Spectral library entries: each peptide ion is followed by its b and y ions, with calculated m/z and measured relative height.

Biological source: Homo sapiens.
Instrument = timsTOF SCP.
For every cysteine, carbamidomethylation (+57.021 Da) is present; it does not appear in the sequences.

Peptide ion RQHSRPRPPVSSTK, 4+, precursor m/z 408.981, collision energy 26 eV
m/z = 333.183; intensity = 100; ion = b5++ / m/z = 422.225; intensity = 81; ion = y4 / m/z = 248.160; intensity = 76; ion = y2 /
m/z = 562.830; intensity = 69; ion = y10++ / m/z = 738.905; intensity = 65; ion = y13++ / m/z = 715.398; intensity = 63; ion = y7 /
m/z = 484.780; intensity = 58; ion = y9++ / m/z = 606.346; intensity = 53; ion = y11++ / m/z = 422.226; intensity = 52; ion = b3 /
m/z = 285.167; intensity = 50; ion = b2 / m/z = 649.863; intensity = 50; ion = b11++ / m/z = 618.346; intensity = 40; ion = y6 /
m/z = 509.258; intensity = 37; ion = b4 / m/z = 665.359; intensity = 34; ion = b5 / m/z = 521.293; intensity = 27; ion = y5 /
m/z = 358.203; intensity = 5; ion = y7++

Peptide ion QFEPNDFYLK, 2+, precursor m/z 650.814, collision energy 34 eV
m/z = 570.329; intensity = 100; ion = y4 / m/z = 405.177; intensity = 72; ion = b3 / m/z = 799.398; intensity = 71; ion = y6 /
m/z = 1172.562; intensity = 71; ion = y9 / m/z = 1025.494; intensity = 59; ion = y8 / m/z = 896.451; intensity = 28; ion = y7

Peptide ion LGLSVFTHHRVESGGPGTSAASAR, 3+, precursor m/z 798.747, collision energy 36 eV
m/z = 770.385; intensity = 100; ion = y16++ / m/z = 688.875; intensity = 96; ion = b12++ / m/z = 1075.043; intensity = 83; ion = b22++ /
m/z = 1112.565; intensity = 81; ion = y22++ / m/z = 855.472; intensity = 78; ion = b8 / m/z = 574.820; intensity = 65; ion = b10++ /
m/z = 371.229; intensity = 61; ion = b4 / m/z = 562.294; intensity = 57; ion = y6 / m/z = 284.197; intensity = 56; ion = b3 /
m/z = 962.972; intensity = 44; ion = y19++ / m/z = 931.459; intensity = 42; ion = y11 / m/z = 720.363; intensity = 31; ion = y8 /
m/z = 960.490; intensity = 11; ion = b19++

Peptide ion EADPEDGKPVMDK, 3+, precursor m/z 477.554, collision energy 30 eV
m/z = 589.301; intensity = 100; ion = y5 / m/z = 295.154; intensity = 53; ion = y5++ / m/z = 615.787; intensity = 48; ion = y11++ /
m/z = 393.180; intensity = 36; ion = y3 / m/z = 651.306; intensity = 34; ion = y12++ / m/z = 445.226; intensity = 30; ion = y8++ /
m/z = 889.445; intensity = 29; ion = y8 / m/z = 509.747; intensity = 29; ion = y9++ / m/z = 387.713; intensity = 28; ion = y7++ /
m/z = 1115.540; intensity = 28; ion = y10 / m/z = 262.140; intensity = 27; ion = y2 / m/z = 558.274; intensity = 24; ion = y10++ /
m/z = 492.249; intensity = 22; ion = y4 / m/z = 316.114; intensity = 21; ion = b3 / m/z = 717.396; intensity = 21; ion = y6 /
m/z = 1018.487; intensity = 19; ion = y9 / m/z = 774.418; intensity = 19; ion = y7

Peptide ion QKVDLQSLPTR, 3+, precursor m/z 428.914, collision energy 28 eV
m/z = 373.219; intensity = 100; ion = y3 / m/z = 486.303; intensity = 38; ion = y4 / m/z = 573.336; intensity = 36; ion = y5 /
m/z = 471.256; intensity = 31; ion = b4 / m/z = 356.703; intensity = 29; ion = b6++ / m/z = 465.256; intensity = 26; ion = y8++ /
m/z = 276.167; intensity = 25; ion = y2 / m/z = 712.399; intensity = 23; ion = b6 / m/z = 701.394; intensity = 22; ion = y6 /
m/z = 799.431; intensity = 18; ion = b7 / m/z = 929.505; intensity = 18; ion = y8 / m/z = 584.340; intensity = 15; ion = b5 /
m/z = 257.161; intensity = 12; ion = b2 / m/z = 356.229; intensity = 7; ion = b3 / m/z = 456.761; intensity = 2; ion = b8++

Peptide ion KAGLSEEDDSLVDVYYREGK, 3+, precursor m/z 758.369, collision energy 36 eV
m/z = 564.788; intensity = 100; ion = y9++ / m/z = 1145.532; intensity = 98; ion = b11 / m/z = 457.740; intensity = 96; ion = y7++ /
m/z = 408.206; intensity = 95; ion = y6++ / m/z = 573.270; intensity = 85; ion = b11++ / m/z = 621.330; intensity = 83; ion = y10++ /
m/z = 370.245; intensity = 75; ion = b4 / m/z = 815.405; intensity = 75; ion = y6 / m/z = 516.728; intensity = 72; ion = b10++ /
m/z = 664.846; intensity = 68; ion = y11++ / m/z = 779.873; intensity = 67; ion = y13++ / m/z = 914.473; intensity = 67; ion = y7 /
m/z = 1035.487; intensity = 62; ion = b18++ / m/z = 811.383; intensity = 61; ion = b15++ / m/z = 952.431; intensity = 59; ion = y16++ /
m/z = 844.394; intensity = 54; ion = y14++ / m/z = 830.389; intensity = 54; ion = b8 / m/z = 1032.448; intensity = 54; ion = b10 /
m/z = 1029.500; intensity = 50; ion = y8 / m/z = 652.341; intensity = 49; ion = y5 / m/z = 945.416; intensity = 36; ion = b9 /
m/z = 489.278; intensity = 33; ion = y4 / m/z = 1063.997; intensity = 33; ion = b19++ / m/z = 515.254; intensity = 25; ion = y8++ /
m/z = 680.317; intensity = 22; ion = b13++ / m/z = 908.915; intensity = 21; ion = y15++ / m/z = 1128.568; intensity = 16; ion = y9

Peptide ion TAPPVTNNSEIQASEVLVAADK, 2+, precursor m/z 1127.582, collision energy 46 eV
m/z = 404.214; intensity = 100; ion = y4 / m/z = 503.282; intensity = 93; ion = y5 / m/z = 931.509; intensity = 64; ion = y9 /
m/z = 1243.689; intensity = 29; ion = y12 / m/z = 715.435; intensity = 8; ion = y7 / m/z = 795.400; intensity = 8; ion = b8

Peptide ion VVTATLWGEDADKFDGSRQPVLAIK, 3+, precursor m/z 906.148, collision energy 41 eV
m/z = 371.229; intensity = 100; ion = b4 / m/z = 331.234; intensity = 98; ion = y3 / m/z = 472.277; intensity = 97; ion = b5 /
m/z = 1259.651; intensity = 90; ion = y23++ / m/z = 1123.084; intensity = 88; ion = y20++ / m/z = 974.974; intensity = 77; ion = b18++ /
m/z = 1068.652; intensity = 77; ion = y10 / m/z = 944.992; intensity = 76; ion = y17++ / m/z = 771.440; intensity = 71; ion = b7 /
m/z = 585.361; intensity = 70; ion = b6 / m/z = 1087.529; intensity = 52; ion = b20++ / m/z = 300.192; intensity = 50; ion = b3 /
m/z = 1066.542; intensity = 50; ion = y19++ / m/z = 973.503; intensity = 44; ion = y18++ / m/z = 828.461; intensity = 22; ion = b8